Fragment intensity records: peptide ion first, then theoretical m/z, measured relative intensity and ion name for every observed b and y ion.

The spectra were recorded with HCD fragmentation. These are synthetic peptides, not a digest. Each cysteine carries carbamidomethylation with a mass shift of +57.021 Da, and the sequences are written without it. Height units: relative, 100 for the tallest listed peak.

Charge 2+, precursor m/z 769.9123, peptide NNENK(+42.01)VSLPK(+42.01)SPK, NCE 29
1. 147.11, 3 <y1>
2. 229.09, 19 <b2>
3. 244.17, 14 <y2>
4. 331.20, 17 <y3>
5. 358.14, 15 <b3>
6. 472.18, 12 <b4>
7. 501.30, 1 <y4>
8. 591.35, 1 <y10++>
9. 598.36, 100 <y5>
10. 642.28, 21 <b5>
11. 711.44, 17 <y6>
12. 741.35, 5 <b6>
13. 798.47, 91 <y7>
14. 828.38, 3 <b7>
15. 897.54, 58 <y8>
16. 941.47, 3 <b8>
17. 1067.65, 17 <y9>
18. 1181.69, 25 <y10>
19. 1310.73, 9 <y11>

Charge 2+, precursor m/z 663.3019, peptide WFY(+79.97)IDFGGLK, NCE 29
1. 147.11, 9 <y1>
2. 260.20, 3 <y2>
3. 317.22, 6 <y3>
4. 334.15, 13 <b2>
5. 374.24, 15 <y4>
6. 521.31, 37 <y5>
7. 570.26, 22 <y9++>
8. 577.18, 15 <b3>
9. 636.34, 26 <y6>
10. 690.27, 2 <b4>
11. 749.42, 33 <y7>
12. 805.30, 4 <b5>
13. 992.45, 100 <y8>
14. 1066.41, 2 <b8>
15. 1139.52, 69 <y9>
16. 1179.49, 2 <b9>

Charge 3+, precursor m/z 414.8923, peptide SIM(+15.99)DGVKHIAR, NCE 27
1. 175.12, 6 <y1>
2. 201.12, 12 <b2>
3. 246.16, 5 <y2>
4. 248.65, 7 <y4++>
5. 312.70, 3 <y5++>
6. 359.24, 9 <y3>
7. 390.75, 21 <y7++>
8. 448.26, 18 <y8++>
9. 496.30, 20 <y4>
10. 521.78, 100 <y9++>
11. 578.32, 4 <y10++>
12. 624.39, 10 <y5>
13. 723.46, 1 <y6>
14. 780.48, 3 <y7>
15. 895.51, 1 <y8>

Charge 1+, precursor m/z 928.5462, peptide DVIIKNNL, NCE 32
1. 215.10, 46 <b2>
2. 328.19, 100 <b3>
3. 360.19, 6 <y3>
4. 441.27, 17 <b4>
5. 488.28, 44 <y4>
6. 601.37, 17 <y5>
7. 683.41, 16 <b6>
8. 714.45, 4 <y6>
9. 797.45, 5 <b7>

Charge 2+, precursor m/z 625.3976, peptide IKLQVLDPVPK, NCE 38
1. 147.11, 12 <y1>
2. 242.19, 10 <b2>
3. 244.17, 100 <y2>
4. 355.27, 6 <b3>
5. 440.29, 29 <y4>
6. 555.31, 3 <y5>
7. 582.40, 4 <b5>
8. 668.40, 4 <y6>
9. 695.48, 3 <b6>
10. 767.47, 5 <y7>
11. 810.51, 9 <b7>
12. 895.52, 3 <y8>
13. 1006.63, 3 <b9>
14. 1008.61, 10 <y9>

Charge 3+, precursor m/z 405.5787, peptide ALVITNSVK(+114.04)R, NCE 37
1. 175.12, 56 <y1>
2. 185.13, 53 <b2>
3. 284.20, 8 <b3>
4. 417.26, 40 <y2>
5. 516.33, 23 <y3>
6. 603.36, 54 <y4>
7. 717.40, 47 <y5>
8. 818.45, 100 <y6>

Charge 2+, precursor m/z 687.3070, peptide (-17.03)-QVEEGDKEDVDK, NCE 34
1. 147.11, 73 <y1>
2. 211.11, 41 <b2>
3. 262.14, 100 <y2>
4. 340.15, 36 <b3>
5. 361.21, 46 <y3>
6. 367.19, 6 <y6++>
7. 424.70, 4 <y7++>
8. 453.21, 20 <y8++>
9. 469.19, 6 <b4>
10. 476.24, 31 <y4>
11. 517.74, 23 <y9++>
12. 526.21, 3 <b5>
13. 582.26, 18 <y10++>
14. 605.28, 30 <y5>
15. 631.79, 2 <y11++>
16. 641.24, 4 <b6>
17. 733.37, 33 <y6>
18. 769.34, 2 <b7>
19. 848.40, 13 <y7>
20. 898.38, 14 <b8>
21. 905.42, 67 <y8>
22. 1013.41, 56 <b9>
23. 1034.46, 23 <y9>
24. 1112.47, 7 <b10>
25. 1163.51, 8 <y10>
26. 1227.50, 20 <b11>

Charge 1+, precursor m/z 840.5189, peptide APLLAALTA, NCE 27
1. 169.10, 3 <b2>
2. 191.10, 2 <y2>
3. 282.18, 19 <b3>
4. 304.19, 1 <y3>
5. 395.27, 46 <b4>
6. 446.26, 3 <y5>
7. 466.30, 67 <b5>
8. 537.34, 100 <b6>
9. 559.34, 3 <y6>
10. 650.42, 65 <b7>
11. 751.47, 20 <b8>
12. 769.48, 2 <y8>

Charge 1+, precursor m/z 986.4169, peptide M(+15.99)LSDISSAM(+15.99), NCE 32
1. 166.05, 35 <y1>
2. 237.09, 25 <y2>
3. 261.13, 59 <b2>
4. 324.12, 10 <y3>
5. 348.16, 15 <b3>
6. 411.15, 24 <y4>
7. 463.19, 100 <b4>
8. 524.24, 9 <y5>
9. 576.27, 24 <b5>

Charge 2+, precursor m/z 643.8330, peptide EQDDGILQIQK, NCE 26
1. 147.11, 22 <y1>
2. 258.11, 19 <b2>
3. 275.17, 25 <y2>
4. 373.14, 3 <b3>
5. 388.26, 36 <y3>
6. 488.16, 2 <b4>
7. 515.28, 2 <y9++>
8. 516.31, 49 <y4>
9. 579.31, 2 <y10++>
10. 629.40, 100 <y5>
11. 658.27, 5 <b6>
12. 742.48, 12 <y6>
13. 771.35, 4 <b7>
14. 799.50, 35 <y7>
15. 899.41, 2 <b8>
16. 914.53, 23 <y8>
17. 1029.56, 59 <y9>
18. 1140.55, 2 <b10>

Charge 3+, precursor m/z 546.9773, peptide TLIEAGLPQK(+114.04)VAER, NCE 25
1. 175.12, 3 <y1>
2. 215.14, 60 <b2>
3. 304.16, 2 <y2>
4. 328.22, 7 <b3>
5. 358.71, 1 <y5++>
6. 375.20, 10 <y3>
7. 457.27, 4 <b4>
8. 471.26, 90 <y7++>
9. 474.27, 10 <y4>
10. 527.80, 6 <y8++>
11. 528.30, 4 <b5>
12. 556.31, 11 <y9++>
13. 583.33, 1 <b10++>
14. 585.32, 4 <b6>
15. 591.83, 38 <y10++>
16. 656.35, 36 <y11++>
17. 698.41, 4 <b7>
18. 712.90, 100 <y12++>
19. 716.40, 7 <y5>
20. 769.44, 5 <y13++>
21. 844.46, 3 <y6>
22. 941.52, 66 <y7>
23. 1054.60, 2 <y8>
24. 1111.62, 4 <y9>
25. 1182.66, 5 <y10>

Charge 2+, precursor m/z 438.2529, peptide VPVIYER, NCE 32
1. 175.12, 24 <y1>
2. 197.13, 37 <b2>
3. 296.20, 3 <b3>
4. 304.16, 4 <y2>
5. 388.72, 35 <y6++>
6. 467.22, 25 <y3>
7. 580.31, 100 <y4>
8. 679.38, 72 <y5>
9. 776.43, 34 <y6>

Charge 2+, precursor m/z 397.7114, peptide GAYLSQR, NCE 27
1. 129.07, 11 <b2>
2. 175.12, 7 <y1>
3. 292.13, 22 <b3>
4. 303.18, 5 <y2>
5. 333.68, 10 <y5++>
6. 390.21, 100 <y3>
7. 503.29, 79 <y4>
8. 666.36, 43 <y5>